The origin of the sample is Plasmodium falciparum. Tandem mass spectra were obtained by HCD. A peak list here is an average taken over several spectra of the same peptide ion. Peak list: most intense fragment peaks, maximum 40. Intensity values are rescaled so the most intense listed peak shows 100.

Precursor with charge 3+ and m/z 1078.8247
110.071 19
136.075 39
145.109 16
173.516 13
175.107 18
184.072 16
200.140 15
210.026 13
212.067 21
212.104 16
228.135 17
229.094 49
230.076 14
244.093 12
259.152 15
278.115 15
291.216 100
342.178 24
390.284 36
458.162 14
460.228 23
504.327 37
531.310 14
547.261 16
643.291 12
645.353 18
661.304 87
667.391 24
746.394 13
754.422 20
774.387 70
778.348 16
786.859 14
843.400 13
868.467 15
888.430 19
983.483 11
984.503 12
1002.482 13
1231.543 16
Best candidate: (+144.10)-NSNSNINNNDINNIYNEC(+57.02)DNSYNVK(+144.10)
Conf.: very strong, 99%
Modifications: an iTRAQ 4-plex tag on the N-terminus, carbamidomethylation on C18 and an iTRAQ 4-plex tag on K25
Molecular formula: C126[13C]6H204N40[15N]2O51S
Explained intensity: 77%
Cleavages seen: 14 of 24
Order not fixed by the main ion series: S2-N3, N9-D10, I11-D19
Assigned peaks: y1 291.216 | b5 661.304 | b6 774.387 | internal NN 229.094 | immonium Y 136.075 | y3 504.327 | y2 390.284 | y4 667.391 | internal NIN 342.178 | b3 460.228 | y5 754.422 | b7 888.430 | internal NI 228.135 | cleaved tag 145.109 | b10 1231.543 | b4 547.261 | b1 259.152 | y6 868.467 | internal NI-CO 200.140 | internal YN 278.115 | internal NNND 458.162 | internal ND 230.076 | a6 746.394 | b8 1002.482 | b5-H2O 643.291 | internal NE 244.093